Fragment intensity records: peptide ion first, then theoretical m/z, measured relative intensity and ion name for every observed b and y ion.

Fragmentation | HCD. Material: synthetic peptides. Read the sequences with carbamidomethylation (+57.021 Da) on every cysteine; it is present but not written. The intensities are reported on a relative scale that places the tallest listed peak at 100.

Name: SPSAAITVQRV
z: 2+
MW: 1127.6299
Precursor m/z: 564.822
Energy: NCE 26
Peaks
{118.086, 3%} y1;{185.092, 29%} b2;{272.124, 14%} b3
{274.187, 7%} y2;{343.161, 21%} b4;{358.227, 1%} y6++
{393.745, 1%} y7++;{402.246, 18%} y3;{414.198, 46%} b5
{472.780, 2%} y9++;{501.314, 25%} y4;{506.283, 18%} b10++
{521.306, 35%} y10++;{527.282, 23%} b6;{602.362, 100%} y5
{628.330, 6%} b7;{715.446, 74%} y6;{727.398, 2%} b8
{786.483, 69%} y7;{855.457, 2%} b9;{857.520, 30%} y8
{944.552, 47%} y9
//

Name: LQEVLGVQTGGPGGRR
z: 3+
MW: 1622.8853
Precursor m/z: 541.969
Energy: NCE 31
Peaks
{175.119, 2%} y1;{242.150, 17%} b2;{371.193, 7%} b3
{443.236, 4%} y9++;{470.261, 2%} b4;{492.770, 2%} y10++
{521.281, 28%} y11++;{577.823, 34%} y12++;{627.357, 31%} y13++
{656.359, 1%} y7;{691.879, 100%} y14++;{755.908, 12%} y15++
//

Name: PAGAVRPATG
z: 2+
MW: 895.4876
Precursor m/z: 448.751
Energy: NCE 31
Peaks
{169.097, 18%} b2;{177.087, 2%} y2;{226.119, 9%} b3
{297.156, 4%} b4;{345.177, 5%} y4;{501.278, 4%} y5
{552.325, 2%} b6;{600.346, 9%} y6;{671.383, 7%} y7
{720.415, 1%} b8;{728.405, 86%} y8;{799.442, 100%} y9
//

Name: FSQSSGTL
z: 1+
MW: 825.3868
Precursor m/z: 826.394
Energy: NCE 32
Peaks
{132.102, 18%} y1;{233.150, 55%} y2;{235.108, 98%} b2
{363.166, 100%} b3;{450.198, 89%} b4;{464.235, 41%} y5
{537.230, 18%} b5;{592.294, 18%} y6;{594.252, 16%} b6
{695.299, 20%} b7
//

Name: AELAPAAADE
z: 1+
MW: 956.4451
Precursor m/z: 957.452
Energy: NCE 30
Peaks
{201.087, 18%} b2;{263.087, 8%} y2;{314.171, 35%} b3
{385.208, 16%} b4;{405.162, 9%} y4;{476.199, 4%} y5
{482.261, 7%} b5;{553.298, 12%} b6;{573.251, 100%} y6
{624.335, 13%} b7;{644.289, 11%} y7;{695.372, 6%} b8
//

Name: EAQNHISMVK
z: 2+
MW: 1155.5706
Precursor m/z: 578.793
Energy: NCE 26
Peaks
{147.113, 100%} y1;{201.087, 3%} b2;{246.181, 13%} y2
{329.146, 5%} b3;{377.222, 4%} y3;{464.254, 26%} y4
{478.753, 22%} y8++;{514.271, 21%} y9++;{577.338, 15%} y5
{580.247, 14%} b5;{693.331, 13%} b6;{714.397, 20%} y6
{828.440, 17%} y7;{911.404, 11%} b8;{956.498, 9%} y8
{1010.472, 26%} b9
//

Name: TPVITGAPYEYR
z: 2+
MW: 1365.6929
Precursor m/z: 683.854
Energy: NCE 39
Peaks
{175.119, 33%} y1;{199.108, 85%} b2;{298.176, 100%} b3
{338.182, 62%} y2;{411.260, 12%} b4;{467.225, 4%} y3
{512.308, 1%} b5;{630.288, 3%} y4;{727.341, 31%} y5
{798.378, 9%} y6;{855.400, 41%} y7;{956.447, 82%} y8
{1069.531, 53%} y9;{1168.600, 21%} y10;{1265.652, 1%} y11
//

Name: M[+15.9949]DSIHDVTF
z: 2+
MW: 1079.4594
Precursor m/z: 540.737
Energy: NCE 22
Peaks
{166.086, 100%} y1;{263.070, 10%} b2;{267.134, 73%} y2
{350.102, 2%} b3;{358.139, 5%} b6++;{407.674, 19%} b7++
{458.197, 67%} b8++;{600.245, 4%} b5;{715.272, 11%} b6
{731.372, 3%} y6;{814.340, 80%} b7;{818.404, 13%} y7
{915.388, 81%} b8;{933.431, 6%} y8
//

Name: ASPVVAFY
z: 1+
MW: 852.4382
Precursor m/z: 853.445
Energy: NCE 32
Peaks
{159.076, 4%} b2;{182.081, 7%} y1;{256.129, 25%} b3
{329.150, 37%} y2;{355.198, 100%} b4;{400.187, 4%} y3
{454.266, 72%} b5;{499.255, 6%} y4;{525.303, 45%} b6
{672.372, 11%} b7;{695.376, 14%} y6
//

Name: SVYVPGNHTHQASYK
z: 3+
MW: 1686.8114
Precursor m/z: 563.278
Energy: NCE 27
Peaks
{147.113, 1%} y1;{187.108, 11%} b2;{350.171, 13%} b3
{449.239, 2%} b4;{468.245, 1%} y4;{571.771, 2%} y10++
{620.297, 100%} y11++;{669.831, 14%} y12++;{733.363, 1%} y6
{751.363, 39%} y13++;{1239.587, 3%} y11
//